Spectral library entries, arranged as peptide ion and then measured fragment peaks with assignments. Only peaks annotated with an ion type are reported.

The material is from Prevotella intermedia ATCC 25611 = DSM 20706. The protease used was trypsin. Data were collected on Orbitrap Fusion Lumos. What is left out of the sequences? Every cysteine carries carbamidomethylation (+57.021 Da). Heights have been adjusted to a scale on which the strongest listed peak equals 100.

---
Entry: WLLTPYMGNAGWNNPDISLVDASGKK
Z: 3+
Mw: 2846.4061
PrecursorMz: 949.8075
mz_values: [129.102, 136.076, 147.113, 159.091, 186.124, 213.087, 215.139, 227.175, 261.124, 272.176, 300.171, 413.255, 419.262, 490.299, 605.327, 704.395, 817.478, 904.510, 1017.590, 1132.616, 1159.050, 1167.568, 1218.085, 1229.672, 1343.715]
intensity_values: [18, 32, 13, 58, 9, 17, 13, 10, 19, 100, 71, 15, 12, 31, 29, 27, 14, 37, 35, 21, 17, 23, 13, 71, 15]
annotation: ["y1-H2O", "immonium Y", "y1", "immonium W", "internal-GK", "internal-PD", "internal-LT", "internal-LL", "internal-PY", "a2", "b2", "b3", "y4", "y5", "y6", "y7", "y8", "y9", "y10", "y11", "y22-NH3^2", "y22^2", "y23^2", "y12", "y13"]
Conf.: high

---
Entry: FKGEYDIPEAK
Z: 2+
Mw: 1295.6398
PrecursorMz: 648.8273
mz_values: [120.081, 129.102, 130.086, 136.076, 147.113, 187.072, 199.108, 200.139, 218.150, 227.103, 259.144, 276.171, 279.098, 298.140, 315.183, 329.182, 333.192, 350.135, 426.234, 444.245, 462.234, 465.161, 478.230, 539.319, 557.329, 575.292, 625.297, 639.820, 672.355, 740.323, 825.411, 835.416, 853.406, 964.459, 1003.470, 1021.480, 1079.498, 1149.584]
intensity_values: [8, 100, 5, 3, 8, 2, 2, 3, 25, 4, 4, 22, 1, 7, 1, 1, 3, 2, 4, 71, 3, 6, 1, 1, 19, 26, 2, 1, 7, 6, 2, 14, 11, 5, 3, 70, 5, 1]
annotation: ["immonium F", "y1-H2O", "y1-NH3", "immonium Y", "y1", "internal-GE", "internal-PE-CO", "y2-H2O", "y2", "internal-PE", "b2-NH3", "b2", "internal-YD", "internal-PEA", "b3-H2O", "y3-H2O", "b3", "internal-GEY", "y4-H2O", "y4", "b4", "internal-GEYD", "internal-KGEY", "y5-H2O", "y5", "y10^2", "b5", "p-H2O^2", "y6", "b6", "a7", "y7", "b7", "y8", "y9-H2O", "y9", "b9", "y10"]
Conf.: high

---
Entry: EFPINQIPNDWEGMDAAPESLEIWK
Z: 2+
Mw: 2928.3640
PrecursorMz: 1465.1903
mz_values: [147.113, 249.123, 277.119, 314.136, 325.188, 327.131, 333.193, 356.160, 356.193, 374.172, 446.277, 453.246, 469.246, 556.263, 566.330, 575.320, 601.302, 642.253, 669.347, 711.347, 712.335, 729.357, 825.421, 842.441, 1001.531, 1072.570, 1143.606, 1446.691, 1761.816]
intensity_values: [6, 9, 14, 9, 56, 16, 26, 10, 15, 14, 10, 100, 11, 26, 33, 14, 12, 15, 12, 19, 23, 17, 10, 12, 99, 17, 38, 20, 9]
annotation: ["y1", "a2", "b2", "internal-PES", "internal-PIN", "internal-PND", "y2", "b3-H2O", "internal-INQ", "b3", "y3", "internal-PINQ", "b4-H2O", "internal-PESLE", "internal-PINQI", "y4", "b5", "internal-PNDWE", "internal-PESLEI", "b6-H2O", "b6-NH3", "b6", "b7-NH3", "b7", "y8", "y9", "y10", "y13", "y15"]
Conf.: high

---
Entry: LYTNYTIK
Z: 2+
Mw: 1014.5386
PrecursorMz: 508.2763
mz_values: [84.081, 86.096, 129.102, 130.086, 136.076, 147.113, 216.098, 249.160, 260.197, 265.118, 277.155, 278.113, 361.245, 379.163, 442.730, 480.209, 499.270, 524.310, 638.351, 721.388, 738.346, 739.399, 884.451, 902.462]
intensity_values: [10, 80, 16, 6, 100, 23, 9, 77, 21, 4, 14, 3, 9, 16, 5, 10, 4, 6, 11, 5, 4, 80, 12, 32]
annotation: ["immonium K-NH3", "immonium L/I", "y1-H2O", "y1-NH3", "immonium Y", "y1", "internal-TN", "a2", "y2", "internal-YT", "b2", "internal-NY", "y3", "internal-YTN", "y7-H2O^2", "internal-TNYT", "p-H2O^2", "y4", "y5", "y6-H2O", "b6-H2O", "y6", "y7-H2O", "y7"]
Conf.: high